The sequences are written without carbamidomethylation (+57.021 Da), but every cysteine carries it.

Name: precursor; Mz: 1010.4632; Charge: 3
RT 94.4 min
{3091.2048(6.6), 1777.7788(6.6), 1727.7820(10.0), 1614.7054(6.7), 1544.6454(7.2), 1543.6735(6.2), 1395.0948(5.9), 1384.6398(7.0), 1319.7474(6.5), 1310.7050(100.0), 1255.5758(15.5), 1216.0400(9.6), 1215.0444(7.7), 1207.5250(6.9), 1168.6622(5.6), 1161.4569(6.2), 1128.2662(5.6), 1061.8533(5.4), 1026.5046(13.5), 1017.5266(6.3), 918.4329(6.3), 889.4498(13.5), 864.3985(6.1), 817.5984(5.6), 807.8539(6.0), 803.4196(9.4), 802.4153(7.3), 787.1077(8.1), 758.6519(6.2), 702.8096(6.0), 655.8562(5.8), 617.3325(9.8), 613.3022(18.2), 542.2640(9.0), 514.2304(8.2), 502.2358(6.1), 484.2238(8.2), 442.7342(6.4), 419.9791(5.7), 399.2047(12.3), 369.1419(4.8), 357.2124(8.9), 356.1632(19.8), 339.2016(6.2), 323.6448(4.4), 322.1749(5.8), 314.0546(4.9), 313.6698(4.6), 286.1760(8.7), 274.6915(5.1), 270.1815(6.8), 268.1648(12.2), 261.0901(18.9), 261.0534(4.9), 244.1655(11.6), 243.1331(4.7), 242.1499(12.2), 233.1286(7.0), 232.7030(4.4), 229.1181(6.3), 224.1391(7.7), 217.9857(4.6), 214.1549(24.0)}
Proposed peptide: QLMEVSEVEQELACQNDHSNAQQSVR
Probability correct: 90%
Other contenders: none found
Mods: only the fixed ones; Elemental formula: C121H197N39O48S2; Precursor mass error: +2.1 ppm; Share of listed intensity explained: 30%; Backbone bonds with an ion: 11 of 25; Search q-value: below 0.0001; Source protein: Vacuolar protein sorting-associated protein 45 (vps45, A0A8P4KAM8); Species: Dicentrarchus labrax
Peak annotations:
y5: 617.3325
y7: 802.4153
y8: 889.4498
y9: 1026.5046
y11: 1255.5758
y13: 1543.6735
y14: 1614.7054
y14(2+): 807.8539
y15: 1727.7820
y15(2+): 864.3985
y21(2+): 1215.0444
b2: 242.1499
b4: 502.2358
b2-18: 224.1391
b3-17: 356.1632
b4-18: 484.2238
a2: 214.1549

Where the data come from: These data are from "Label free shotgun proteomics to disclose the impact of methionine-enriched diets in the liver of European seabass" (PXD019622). Sample: Dicentrarchus labrax. Recorded for this sample: material: liver; time: 85 days of feeding. Digest: trypsin. Which instrument? Q Exactive.